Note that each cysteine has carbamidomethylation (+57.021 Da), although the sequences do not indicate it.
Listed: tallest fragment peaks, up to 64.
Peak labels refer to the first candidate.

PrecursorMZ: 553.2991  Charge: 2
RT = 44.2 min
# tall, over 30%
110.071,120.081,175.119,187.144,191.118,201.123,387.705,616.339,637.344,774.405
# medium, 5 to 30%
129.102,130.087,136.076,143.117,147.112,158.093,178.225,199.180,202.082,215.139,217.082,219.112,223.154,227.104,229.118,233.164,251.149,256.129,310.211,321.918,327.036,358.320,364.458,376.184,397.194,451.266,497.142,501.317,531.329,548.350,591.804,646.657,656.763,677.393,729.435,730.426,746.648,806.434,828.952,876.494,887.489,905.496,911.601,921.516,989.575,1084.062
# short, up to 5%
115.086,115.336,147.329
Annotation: immonium H at 110.071, immonium F at 120.081, immonium Y at 136.076, y(1)-NH3 at 158.093, y(1) at 175.119, a(2) at 191.118, b(2) at 219.112, LH-CO internal at 223.154, LH internal at 251.149, y(5)++ at 387.705, y(3) at 451.266, y(4) at 637.344, y(5) at 774.405, y(6) at 887.489
Ranking:
1. AFLHWYLR (99%)
Chemical formula: C56H76N14O10
Calculated mass: 1104.5869 Da
Mass error: -2.9 ppm
Intensity explained: 46%
Backbone bonds with an ion: 5 of 7
Neutral mass: 1104.584 Da
Looks chimeric with: DIFIDGVVAR, 2+, precursor 552.81. Ions: b(2) at 229.118, b(3) at 376.184, y(5) at 501.317, y(6) at 616.339, y(8) at 876.494, y(9) at 989.575

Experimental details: The sample: run type: standard. Note that fragmentation was by HCD. Source: synthetic peptides.